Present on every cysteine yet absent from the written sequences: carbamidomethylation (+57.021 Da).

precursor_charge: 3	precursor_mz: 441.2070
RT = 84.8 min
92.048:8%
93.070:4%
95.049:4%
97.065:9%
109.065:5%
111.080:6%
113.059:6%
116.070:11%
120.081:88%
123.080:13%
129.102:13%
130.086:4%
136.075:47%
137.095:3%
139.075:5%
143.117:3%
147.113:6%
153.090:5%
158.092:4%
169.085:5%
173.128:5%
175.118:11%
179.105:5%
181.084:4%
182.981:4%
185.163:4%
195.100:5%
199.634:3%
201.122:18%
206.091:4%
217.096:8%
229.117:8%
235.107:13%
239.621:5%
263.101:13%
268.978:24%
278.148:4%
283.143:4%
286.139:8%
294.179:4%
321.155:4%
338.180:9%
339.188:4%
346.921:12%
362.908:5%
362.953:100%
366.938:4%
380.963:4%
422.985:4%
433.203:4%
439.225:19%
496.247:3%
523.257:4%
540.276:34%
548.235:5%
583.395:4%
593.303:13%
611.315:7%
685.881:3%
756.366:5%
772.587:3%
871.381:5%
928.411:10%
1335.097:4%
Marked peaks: 175.118 [y1+ +R], 338.180 [y2+ +Y], 439.225 [y3+ +T], 540.276 [y4+ +T], 611.315 [y5+ +A], 263.101 [b2+ +FD], 433.203 [b4+ +LG], 548.235 [b5+ +D], 158.092 [y1-NH3+], 321.155 [y2-NH3+], 523.257 [y4-NH3+], 593.303 [y5-H2O+], 756.366 [y6-H2O+], 871.381 [y7-H2O+], 928.411 [y8-H2O+], 235.107 [a2+], 201.122 [int. DL-CO], 229.117 [int. DL], 286.139 [int. DLG], 120.081 [immonium F], 136.075 [immonium Y]
First choice: FDLGDYATTYR (confidence 99%)
PTMs: none
Elemental formula: C60H84N14O20
Intensity explained: 49%
Bonds covered: 8 of 10
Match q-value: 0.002
Neutral mass: 1320.599 Da
Stretches of unproven order: F1-D2, L3-G4

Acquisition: Recorded for this sample: organism: bacterioplankton community (unclassified bacteria); material: seawater, 0.2-3 µm filter fraction (free-living bacteria); setting: coastal North Sea, 1 m depth, spring phytoplankton bloom; time: sampling day 7; time of day: 9 pm (late); fraction: gel slice 19. Digest: trypsin. Tandem mass spectra were obtained on Q Exactive by means of HCD fragmentation.